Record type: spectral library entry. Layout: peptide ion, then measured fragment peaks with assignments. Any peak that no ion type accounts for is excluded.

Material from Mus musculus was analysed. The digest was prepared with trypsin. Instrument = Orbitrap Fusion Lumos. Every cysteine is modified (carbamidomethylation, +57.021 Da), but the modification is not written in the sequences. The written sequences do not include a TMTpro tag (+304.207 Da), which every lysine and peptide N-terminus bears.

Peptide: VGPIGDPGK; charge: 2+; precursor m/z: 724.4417
155.081 5 int(GP)
305.214 40 cleaved tag
376.287 26 a1
404.282 41 b1
451.319 26 y1
461.304 21 b2
508.341 5 y2
605.393 100 y3
643.446 7 a4
671.440 7 b4
843.487 31 b6
987.577 5 y7
1044.596 7 y8
Confidence: confident, 99%